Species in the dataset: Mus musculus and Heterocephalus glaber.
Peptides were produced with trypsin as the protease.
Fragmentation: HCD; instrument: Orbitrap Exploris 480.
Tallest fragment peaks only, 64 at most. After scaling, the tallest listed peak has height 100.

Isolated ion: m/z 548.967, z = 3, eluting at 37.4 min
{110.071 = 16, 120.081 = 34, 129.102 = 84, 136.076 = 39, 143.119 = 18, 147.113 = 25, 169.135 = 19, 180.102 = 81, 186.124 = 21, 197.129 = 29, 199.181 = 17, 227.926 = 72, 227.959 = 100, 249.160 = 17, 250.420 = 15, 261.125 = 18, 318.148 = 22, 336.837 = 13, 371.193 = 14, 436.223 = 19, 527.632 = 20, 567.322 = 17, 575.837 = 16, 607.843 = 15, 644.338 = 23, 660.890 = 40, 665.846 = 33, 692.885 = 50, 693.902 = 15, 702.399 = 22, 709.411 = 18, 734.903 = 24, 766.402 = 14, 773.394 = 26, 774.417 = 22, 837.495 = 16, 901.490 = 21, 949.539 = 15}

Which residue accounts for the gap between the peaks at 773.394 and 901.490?
Measured gap 128.096 versus residue mass 128.095: a match to lysine (K).

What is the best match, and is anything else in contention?
LM(+15.99)GLEALKSHIM(+15.99)AAK
Certainty: almost certain

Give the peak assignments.
ion	m/z
imm H	110.071
y1-H2O	129.102
y1	147.113
b2-CH4SO	197.129
b2	261.125
b3	318.148
int GLEA	371.193
y4	436.223
precursor-CH4SO^3	527.632
y11^2	607.843
y13-CH4SO^2	660.890
y13^2	692.885
y14^2	766.402
y7	773.394
y8-CH4SO	837.495
y8	901.490